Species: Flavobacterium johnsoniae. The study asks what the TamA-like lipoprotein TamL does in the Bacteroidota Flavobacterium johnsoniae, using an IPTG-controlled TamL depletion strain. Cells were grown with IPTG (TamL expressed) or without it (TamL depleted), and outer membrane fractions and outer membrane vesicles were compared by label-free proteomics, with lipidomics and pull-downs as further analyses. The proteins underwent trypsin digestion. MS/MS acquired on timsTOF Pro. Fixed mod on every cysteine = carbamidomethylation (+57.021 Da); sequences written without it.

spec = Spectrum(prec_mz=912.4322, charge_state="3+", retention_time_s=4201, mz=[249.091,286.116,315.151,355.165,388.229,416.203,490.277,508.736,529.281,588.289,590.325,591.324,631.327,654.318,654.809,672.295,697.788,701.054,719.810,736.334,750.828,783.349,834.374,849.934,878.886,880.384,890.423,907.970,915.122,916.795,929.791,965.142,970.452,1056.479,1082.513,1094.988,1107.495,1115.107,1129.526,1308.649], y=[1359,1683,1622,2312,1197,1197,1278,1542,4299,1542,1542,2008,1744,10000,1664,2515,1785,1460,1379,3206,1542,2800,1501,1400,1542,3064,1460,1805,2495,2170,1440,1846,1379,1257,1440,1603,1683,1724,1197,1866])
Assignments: 388.229 -> y4+, 590.325 -> y6+, 783.349 -> y14++, 529.281 -> b5+, 1094.988 -> y21-H2O++
Proposed peptides:
1. INAVMPDGTAVTTM(ox)DAQSYYTTVGGR (0.60)